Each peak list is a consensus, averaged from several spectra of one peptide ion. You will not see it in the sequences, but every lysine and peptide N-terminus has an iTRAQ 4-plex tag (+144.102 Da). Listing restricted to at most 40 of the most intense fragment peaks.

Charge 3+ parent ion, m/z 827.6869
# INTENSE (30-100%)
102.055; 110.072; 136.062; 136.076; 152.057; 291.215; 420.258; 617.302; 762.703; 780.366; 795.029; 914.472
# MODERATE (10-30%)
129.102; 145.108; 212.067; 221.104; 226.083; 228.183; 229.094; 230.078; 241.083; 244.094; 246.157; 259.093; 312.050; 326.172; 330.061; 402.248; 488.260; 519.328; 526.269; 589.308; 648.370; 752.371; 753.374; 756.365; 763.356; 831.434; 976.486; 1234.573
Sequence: TQNEYPVEEHT(+79.97)S(+79.97)NEVEK [very strong, 99%]
PTMs: phosphorylation on T11 and phosphorylation on S12
Calculated mass: 2480.0389 Da
Fragment annotation: 780.37: b5; 291.22: y1; 617.30: b4; 110.07: imm. H; 420.26: y2; 102.06: imm. E; 136.08: imm. Y; 795.03: precursor-H3PO4³⁺; 519.33: y3; 402.25: y2-H2O; 145.11: cleaved tag; 241.08: int. EE-H2O; 831.43: y6-H3PO4; 259.09: int. EE; 244.09: int. NE; 488.26: b3; 648.37: y4; 752.37: a5; 246.16: b1; 226.08: int. NE-H2O; 326.17: int. PVE; 589.31: a4; 976.49: b7; 1234.57: b9

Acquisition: Sample: Plasmodium falciparum. The method of fragmentation was HCD.